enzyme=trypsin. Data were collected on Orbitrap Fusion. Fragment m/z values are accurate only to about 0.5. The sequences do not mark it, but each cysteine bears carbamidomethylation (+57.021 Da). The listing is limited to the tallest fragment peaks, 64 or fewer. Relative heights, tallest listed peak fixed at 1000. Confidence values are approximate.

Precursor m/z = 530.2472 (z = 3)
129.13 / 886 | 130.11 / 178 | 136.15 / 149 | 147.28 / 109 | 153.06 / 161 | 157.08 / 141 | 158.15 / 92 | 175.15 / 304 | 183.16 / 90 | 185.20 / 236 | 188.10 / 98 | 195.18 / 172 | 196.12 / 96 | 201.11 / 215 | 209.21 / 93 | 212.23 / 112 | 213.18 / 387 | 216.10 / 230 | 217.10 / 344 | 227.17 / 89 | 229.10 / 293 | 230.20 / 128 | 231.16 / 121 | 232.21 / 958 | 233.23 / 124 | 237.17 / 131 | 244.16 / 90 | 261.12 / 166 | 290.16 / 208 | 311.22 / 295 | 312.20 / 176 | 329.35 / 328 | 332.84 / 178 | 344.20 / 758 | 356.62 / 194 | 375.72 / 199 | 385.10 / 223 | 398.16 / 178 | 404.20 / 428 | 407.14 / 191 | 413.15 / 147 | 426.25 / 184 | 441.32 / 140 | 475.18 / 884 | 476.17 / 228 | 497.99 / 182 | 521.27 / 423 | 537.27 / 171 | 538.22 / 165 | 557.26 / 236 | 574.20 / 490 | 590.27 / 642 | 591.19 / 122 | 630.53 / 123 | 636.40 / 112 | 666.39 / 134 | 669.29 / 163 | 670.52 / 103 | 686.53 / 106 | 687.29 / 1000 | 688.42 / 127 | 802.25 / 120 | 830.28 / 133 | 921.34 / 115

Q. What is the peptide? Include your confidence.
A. SKLPMETDPDAGDGR
Confidence: 0.99

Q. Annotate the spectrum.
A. 175.15 = y1, 232.21 = y2, 404.20 = y4, 475.18 = y5, 590.27 = y6, 344.20 = y7²⁺, 802.25 = y8, 216.10 = b2, 329.35 = b3, 426.25 = b4, 557.26 = b5, 157.08 = y1-H2O, 311.22 = b3-H2O, 188.10 = a2, 669.29 = b6-NH3 or y7-H2O, 687.29 = y7 or y13²⁺, 476.17 = y5 isotope, 591.19 = y6 isotope